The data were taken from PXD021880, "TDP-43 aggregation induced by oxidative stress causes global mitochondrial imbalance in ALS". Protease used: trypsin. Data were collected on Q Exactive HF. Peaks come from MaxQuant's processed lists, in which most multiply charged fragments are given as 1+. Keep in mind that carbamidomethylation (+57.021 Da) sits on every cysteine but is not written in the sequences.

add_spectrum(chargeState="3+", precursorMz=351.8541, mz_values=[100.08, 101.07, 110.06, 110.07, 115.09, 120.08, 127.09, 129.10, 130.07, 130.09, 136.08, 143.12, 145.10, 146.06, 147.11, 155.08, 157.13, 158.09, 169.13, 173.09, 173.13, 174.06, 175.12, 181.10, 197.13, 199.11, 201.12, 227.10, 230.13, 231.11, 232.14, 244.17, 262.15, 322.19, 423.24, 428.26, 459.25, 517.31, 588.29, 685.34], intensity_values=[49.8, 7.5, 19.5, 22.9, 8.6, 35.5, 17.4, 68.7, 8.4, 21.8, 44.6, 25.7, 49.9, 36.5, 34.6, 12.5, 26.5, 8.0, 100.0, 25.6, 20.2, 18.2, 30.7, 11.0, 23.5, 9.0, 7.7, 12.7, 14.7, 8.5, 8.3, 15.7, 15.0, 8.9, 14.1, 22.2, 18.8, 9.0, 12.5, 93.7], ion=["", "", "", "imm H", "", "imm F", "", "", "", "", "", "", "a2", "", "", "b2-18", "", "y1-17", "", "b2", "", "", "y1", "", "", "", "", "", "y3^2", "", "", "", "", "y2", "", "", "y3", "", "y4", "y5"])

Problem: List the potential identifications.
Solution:
- ATPVPEHFR - 99%

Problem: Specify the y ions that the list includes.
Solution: y1, y2, y3, y4 and y5.

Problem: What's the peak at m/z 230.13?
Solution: That's y3^2 at m/z 230.13, in other words the last 3 residues (HFR), charge 2+.

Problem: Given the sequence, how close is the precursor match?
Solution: m/z (calc) = 351.8541; error = +0.1 ppm.

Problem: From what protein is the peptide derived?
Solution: Homeobox protein Rhox5 (Rhox5, P52651), residues 178 to 186.